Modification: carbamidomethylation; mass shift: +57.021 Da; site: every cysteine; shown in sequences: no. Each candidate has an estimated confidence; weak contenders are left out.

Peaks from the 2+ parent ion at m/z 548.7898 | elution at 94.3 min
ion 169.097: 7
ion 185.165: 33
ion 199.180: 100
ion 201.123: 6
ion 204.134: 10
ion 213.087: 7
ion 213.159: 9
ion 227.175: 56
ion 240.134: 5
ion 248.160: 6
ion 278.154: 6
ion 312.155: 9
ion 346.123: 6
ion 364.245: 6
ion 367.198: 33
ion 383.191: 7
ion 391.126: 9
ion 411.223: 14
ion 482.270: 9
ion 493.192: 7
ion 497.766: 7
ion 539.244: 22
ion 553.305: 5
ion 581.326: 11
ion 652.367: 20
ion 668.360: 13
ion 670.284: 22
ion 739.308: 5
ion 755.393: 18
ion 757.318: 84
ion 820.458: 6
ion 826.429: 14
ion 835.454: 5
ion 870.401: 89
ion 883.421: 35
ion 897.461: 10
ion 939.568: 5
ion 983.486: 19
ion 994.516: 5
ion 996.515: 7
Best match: ILISMGDYGK (confidence 99%)
Modifications: none; Calculated mass: 1095.5634 Da; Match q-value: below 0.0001; Precursor neutral mass: 1095.565 Da; Stretches of unproven order: G6-D7, G9-K10
Annotation:
ion 169.097: 7 [unassigned]
ion 185.165: 33 [unassigned]
ion 199.180: 100 [a2]
ion 201.123: 6 [IS internal]
ion 204.134: 10 [y2]
ion 213.087: 7 [unassigned]
ion 213.159: 9 [unassigned]
ion 227.175: 56 [b2]
ion 240.134: 5 [unassigned]
ion 248.160: 6 [unassigned]
ion 278.154: 6 [unassigned]
ion 312.155: 9 [unassigned]
ion 346.123: 6 [unassigned]
ion 364.245: 6 [unassigned]
ion 367.198: 33 [y3]
ion 383.191: 7 [unassigned]
ion 391.126: 9 [SMGD internal]
ion 411.223: 14 [unassigned]
ion 482.270: 9 [unassigned]
ion 493.192: 7 [unassigned]
ion 497.766: 7 [unassigned]
ion 539.244: 22 [y5]
ion 553.305: 5 [unassigned]
ion 581.326: 11 [unassigned]
ion 652.367: 20 [unassigned]
ion 668.360: 13 [unassigned]
ion 670.284: 22 [y6]
ion 739.308: 5 [y7-H2O]
ion 755.393: 18 [unassigned]
ion 757.318: 84 [y7]
ion 820.458: 6 [unassigned]
ion 826.429: 14 [unassigned]
ion 835.454: 5 [unassigned]
ion 870.401: 89 [y8]
ion 883.421: 35 [unassigned]
ion 897.461: 10 [unassigned]
ion 939.568: 5 [unassigned]
ion 983.486: 19 [y9]
ion 994.516: 5 [unassigned]
ion 996.515: 7 [unassigned]

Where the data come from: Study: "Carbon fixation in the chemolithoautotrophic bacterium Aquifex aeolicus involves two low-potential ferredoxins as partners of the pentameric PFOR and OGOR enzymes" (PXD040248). The biological material was derived from Aquifex aeolicus. Recorded for this sample: strain: VF5; material: cells; medium: SME mineral medium with thiosulfate under H2/CO2; time: late exponential phase; extract: total protein extract (5% SDS), S-Trap digestion. Digestion enzyme: trypsin. Fragmentation by HCD; spectra measured on Q Exactive.